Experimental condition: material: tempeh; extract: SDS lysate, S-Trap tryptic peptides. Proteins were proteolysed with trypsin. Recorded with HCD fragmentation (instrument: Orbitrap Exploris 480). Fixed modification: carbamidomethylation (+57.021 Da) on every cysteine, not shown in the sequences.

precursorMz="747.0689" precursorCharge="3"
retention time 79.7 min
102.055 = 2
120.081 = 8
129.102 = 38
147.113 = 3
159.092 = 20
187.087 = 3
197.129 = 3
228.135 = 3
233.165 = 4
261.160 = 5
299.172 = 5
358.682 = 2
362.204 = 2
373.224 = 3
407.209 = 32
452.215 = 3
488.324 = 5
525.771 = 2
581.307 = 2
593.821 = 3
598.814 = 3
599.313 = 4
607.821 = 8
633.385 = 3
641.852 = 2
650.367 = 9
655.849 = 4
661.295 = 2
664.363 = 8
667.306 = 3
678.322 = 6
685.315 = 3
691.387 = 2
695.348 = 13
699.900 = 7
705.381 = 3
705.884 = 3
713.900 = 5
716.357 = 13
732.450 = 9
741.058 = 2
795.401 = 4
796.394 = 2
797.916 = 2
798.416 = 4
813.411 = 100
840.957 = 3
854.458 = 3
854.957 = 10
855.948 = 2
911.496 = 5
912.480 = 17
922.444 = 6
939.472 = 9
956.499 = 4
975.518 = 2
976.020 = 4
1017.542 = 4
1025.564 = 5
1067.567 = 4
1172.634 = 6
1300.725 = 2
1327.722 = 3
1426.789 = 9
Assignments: y1 = 147.113, y3 = 362.204, y6 = 716.357, y6++ = 358.682, y7 = 813.411, y7++ = 407.209, y8 = 912.480, y9 = 1025.564, y10 = 1172.634, y11 = 1300.725, b5 = 581.307, b6 = 695.348, b8 = 939.472, b9 = 1067.567, b10++ = 607.821, b11 = 1327.722, b11++ = 664.363, b12 = 1426.789, b12++ = 713.900, y1-H2O = 129.102, y7-H2O = 795.401, b6-NH3 = 678.322, b8-NH3 = 922.444, b9-NH3++ = 525.771, b10-H2O++ = 598.814, b10-NH3++ = 599.313, b11-NH3++ = 655.849, b12-NH3++ = 705.381, a2 = 197.129, prec-H2O+++ = 741.058, internal FL-CO = 233.165, internal FL = 261.160, internal PFK = 373.224, internal PPQE = 452.215, internal KFLV = 488.324, internal PPQESQ = 667.306, internal PFKFLV = 732.450, immonium E = 102.055, immonium F = 120.081, b12-NH3++ 13C = 705.884
Plausible peptides:
* [-17.0265]-QIKNNNPFKFLVPPQESQK (confident)
Modifications: cyclisation to pyroglutamate on the N-terminus | Calculated mass: 2238.1797 Da | Precursor error: +2.3 ppm | Intensity explained: 77% | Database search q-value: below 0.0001